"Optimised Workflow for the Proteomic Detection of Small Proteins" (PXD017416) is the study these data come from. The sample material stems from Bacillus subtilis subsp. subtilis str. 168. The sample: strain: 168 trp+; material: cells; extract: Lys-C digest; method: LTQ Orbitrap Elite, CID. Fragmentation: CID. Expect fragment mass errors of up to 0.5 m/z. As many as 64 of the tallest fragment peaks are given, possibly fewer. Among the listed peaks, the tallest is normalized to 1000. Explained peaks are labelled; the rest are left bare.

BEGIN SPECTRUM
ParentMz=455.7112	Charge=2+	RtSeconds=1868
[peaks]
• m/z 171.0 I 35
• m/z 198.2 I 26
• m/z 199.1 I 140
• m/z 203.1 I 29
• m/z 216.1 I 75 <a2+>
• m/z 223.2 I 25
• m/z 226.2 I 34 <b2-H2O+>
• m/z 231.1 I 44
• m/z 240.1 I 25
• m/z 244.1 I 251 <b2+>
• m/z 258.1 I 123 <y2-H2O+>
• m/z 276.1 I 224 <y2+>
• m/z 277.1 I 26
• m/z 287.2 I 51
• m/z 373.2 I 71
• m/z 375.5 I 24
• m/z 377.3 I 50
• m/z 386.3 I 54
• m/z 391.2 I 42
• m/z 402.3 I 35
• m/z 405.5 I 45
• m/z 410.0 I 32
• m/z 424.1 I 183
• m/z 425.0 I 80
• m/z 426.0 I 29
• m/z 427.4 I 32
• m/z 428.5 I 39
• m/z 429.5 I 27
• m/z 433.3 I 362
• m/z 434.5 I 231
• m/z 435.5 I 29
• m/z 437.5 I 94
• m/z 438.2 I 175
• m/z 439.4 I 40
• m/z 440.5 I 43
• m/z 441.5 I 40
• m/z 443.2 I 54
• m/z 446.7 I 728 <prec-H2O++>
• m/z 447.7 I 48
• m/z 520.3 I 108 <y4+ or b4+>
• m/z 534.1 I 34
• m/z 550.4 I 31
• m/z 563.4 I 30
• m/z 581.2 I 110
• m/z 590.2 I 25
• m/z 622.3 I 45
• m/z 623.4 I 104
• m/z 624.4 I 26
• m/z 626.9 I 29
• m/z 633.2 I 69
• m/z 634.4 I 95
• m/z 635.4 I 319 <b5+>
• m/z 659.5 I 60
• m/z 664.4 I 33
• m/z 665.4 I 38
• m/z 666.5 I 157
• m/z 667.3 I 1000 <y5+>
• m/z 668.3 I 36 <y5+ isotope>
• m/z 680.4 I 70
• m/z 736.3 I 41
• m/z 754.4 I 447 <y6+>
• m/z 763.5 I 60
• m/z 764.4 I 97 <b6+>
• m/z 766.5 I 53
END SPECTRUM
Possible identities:
1. [Carbamidomethyl]-VSFEDEK [0.85]
Precursor mass error: -0.1 ppm; Cleavages seen: 4 of 6; Measured neutral mass: 909.408 Da; Stretches of unproven order: F3-D5